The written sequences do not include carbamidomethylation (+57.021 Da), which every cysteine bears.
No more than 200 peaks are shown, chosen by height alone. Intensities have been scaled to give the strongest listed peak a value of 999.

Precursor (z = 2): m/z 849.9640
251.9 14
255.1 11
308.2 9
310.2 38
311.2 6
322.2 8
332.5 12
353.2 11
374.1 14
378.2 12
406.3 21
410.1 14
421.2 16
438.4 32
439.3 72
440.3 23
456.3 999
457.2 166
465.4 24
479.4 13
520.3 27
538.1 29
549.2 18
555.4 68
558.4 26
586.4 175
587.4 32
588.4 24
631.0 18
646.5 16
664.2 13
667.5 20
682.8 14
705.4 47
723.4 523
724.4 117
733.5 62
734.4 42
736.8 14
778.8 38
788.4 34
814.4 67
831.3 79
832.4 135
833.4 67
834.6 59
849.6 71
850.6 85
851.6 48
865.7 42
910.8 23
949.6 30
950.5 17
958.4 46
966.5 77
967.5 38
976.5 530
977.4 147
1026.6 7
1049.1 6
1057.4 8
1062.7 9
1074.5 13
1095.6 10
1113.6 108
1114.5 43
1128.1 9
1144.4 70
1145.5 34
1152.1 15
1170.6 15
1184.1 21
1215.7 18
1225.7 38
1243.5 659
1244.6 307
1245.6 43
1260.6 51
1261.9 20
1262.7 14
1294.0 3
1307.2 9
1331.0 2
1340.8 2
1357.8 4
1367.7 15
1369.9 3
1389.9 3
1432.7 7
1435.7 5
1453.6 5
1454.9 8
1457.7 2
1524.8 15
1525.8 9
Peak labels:
  456.3 y4
  555.4 y5
  723.4 y7
  966.5 y9
  1113.6 y10
  1260.6 y11
  310.2 b3
  586.4 b5
  733.5 b6
  976.5 b8
  1144.4 b10
  1243.5 b11
  438.4 y4-18
  949.6 y9-17
  958.4 b8-18
  1225.7 b11-18
  558.4 a5
  457.2 y4 M+1
  587.4 b5 M+1
  724.4 y7 M+1
  950.5 y9-17 M+1
  967.5 y9 M+1
  977.4 b8 M+1
  1114.5 y10 M+1
  1145.5 b10 M+1
  1244.6 b11 M+1
Proposed sequence: (+26)-LGLEFFDQPAVPLAR
Probability: 0.90
Lower-ranked matches: none in contention
Intensity explained: 73%; Cleavages seen: 7 of 14; Protein match: DNA-3-methyladenine glycosylase (MPG, P29372); Position in protein: 86-100; Organism: Homo sapiens; Measured neutral mass: 1697.913 Da; Residues whose order the peaks leave open: L1-L3, D7-Q8, P9-A10, P12-R15

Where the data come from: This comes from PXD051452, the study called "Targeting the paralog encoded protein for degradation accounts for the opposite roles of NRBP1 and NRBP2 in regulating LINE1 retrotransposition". Organism of origin: Homo sapiens. The sample: strain: MCF-7; material: cells; extract: immunoprecipitate, in-gel trypsin digest. The enzyme used for digestion was trypsin. Expect fragment mass errors of up to 0.5 m/z.